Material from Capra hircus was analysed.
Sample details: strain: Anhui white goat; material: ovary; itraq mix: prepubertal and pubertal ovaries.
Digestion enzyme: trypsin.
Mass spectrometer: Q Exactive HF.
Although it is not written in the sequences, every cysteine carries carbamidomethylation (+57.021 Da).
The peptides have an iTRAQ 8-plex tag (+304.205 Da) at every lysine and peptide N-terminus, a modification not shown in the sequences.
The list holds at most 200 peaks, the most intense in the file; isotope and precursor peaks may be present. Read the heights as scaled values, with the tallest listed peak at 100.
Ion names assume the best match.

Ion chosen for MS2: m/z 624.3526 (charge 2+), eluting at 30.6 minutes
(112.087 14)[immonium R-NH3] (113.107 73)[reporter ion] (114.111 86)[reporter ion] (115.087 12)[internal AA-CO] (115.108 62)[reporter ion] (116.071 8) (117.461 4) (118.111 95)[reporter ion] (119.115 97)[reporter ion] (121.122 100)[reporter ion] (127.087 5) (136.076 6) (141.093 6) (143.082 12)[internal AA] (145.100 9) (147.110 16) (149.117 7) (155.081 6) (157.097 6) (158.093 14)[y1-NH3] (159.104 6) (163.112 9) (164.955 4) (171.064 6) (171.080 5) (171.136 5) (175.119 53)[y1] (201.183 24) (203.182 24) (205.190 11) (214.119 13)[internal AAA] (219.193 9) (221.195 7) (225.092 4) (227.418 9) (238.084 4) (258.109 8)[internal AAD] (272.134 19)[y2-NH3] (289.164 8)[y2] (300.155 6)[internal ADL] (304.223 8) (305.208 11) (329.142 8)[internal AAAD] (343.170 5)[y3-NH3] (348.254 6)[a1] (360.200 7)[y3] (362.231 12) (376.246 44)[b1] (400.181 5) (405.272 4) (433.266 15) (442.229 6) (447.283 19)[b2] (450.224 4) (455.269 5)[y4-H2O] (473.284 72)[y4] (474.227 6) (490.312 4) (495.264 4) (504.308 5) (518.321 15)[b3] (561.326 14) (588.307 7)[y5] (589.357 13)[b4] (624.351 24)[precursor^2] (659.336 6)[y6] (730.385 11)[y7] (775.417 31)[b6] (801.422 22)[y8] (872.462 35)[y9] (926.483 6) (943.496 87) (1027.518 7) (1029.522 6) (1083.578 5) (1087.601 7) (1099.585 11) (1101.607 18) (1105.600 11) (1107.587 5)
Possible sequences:
1) AAAAADLANR: almost certain
Mods: only the fixed ones; Chemical formula: C45[13C]7H90N17[15N]O17; Theoretical neutral mass: 1246.6937 Da; Mass error: -2.4 ppm; Bonds covered: 9 of 9; Stretches of unproven order: none